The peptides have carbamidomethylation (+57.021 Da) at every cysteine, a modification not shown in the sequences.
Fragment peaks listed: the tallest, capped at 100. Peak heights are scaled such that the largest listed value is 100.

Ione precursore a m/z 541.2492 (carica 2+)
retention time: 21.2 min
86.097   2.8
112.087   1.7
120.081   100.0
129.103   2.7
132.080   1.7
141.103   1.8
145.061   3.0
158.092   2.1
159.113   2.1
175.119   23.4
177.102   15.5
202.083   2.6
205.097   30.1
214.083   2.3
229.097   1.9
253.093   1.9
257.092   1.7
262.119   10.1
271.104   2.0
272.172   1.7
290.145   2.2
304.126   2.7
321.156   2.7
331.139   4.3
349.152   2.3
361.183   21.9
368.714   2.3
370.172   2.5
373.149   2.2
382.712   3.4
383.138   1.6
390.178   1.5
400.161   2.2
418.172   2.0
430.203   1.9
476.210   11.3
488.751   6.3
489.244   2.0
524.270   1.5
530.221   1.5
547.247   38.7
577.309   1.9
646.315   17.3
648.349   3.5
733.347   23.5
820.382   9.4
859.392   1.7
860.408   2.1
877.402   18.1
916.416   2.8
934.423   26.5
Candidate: FGGSSVADADR
Estimated probability: 0.99
Formula: C44H68N14O18 | Monoisotopic mass: 1080.4836 Da | Intensity explained: 87% | Bonds covered: 10 of 10 | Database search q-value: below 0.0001 | Source protein: Aspartokinase (ask, Q0RT24) | Location: 8-18 | Organism: Frankia alni | Order not shown by the fragments: none
Matched peaks:
y1 +R	175.119
y2 +D	290.145
y3 +A	361.183
y4 +D	476.210
y5 +A	547.247
y6 +V	646.315
y7 +S	733.347
y8 +S	820.382
y9 +G	877.402
y10 +G	934.423
b2 +FG	205.097
b3 +G	262.119
b4 +S	349.152
y1-NH3	158.092
y5-NH3	530.221
y9-H2O	859.392
y9-H2O²⁺	430.203
y10-H2O	916.416
b4-H2O	331.139
b5-H2O	418.172
a2	177.102
a4	321.156
int GS	145.061
int GGS	202.083
Imm-R-NH3	112.087
Imm-F	120.081

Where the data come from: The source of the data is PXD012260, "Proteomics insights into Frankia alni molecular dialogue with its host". Taxon: Frankia alni ACN14a. The proteins were cleaved with trypsin. MS used: Q Exactive.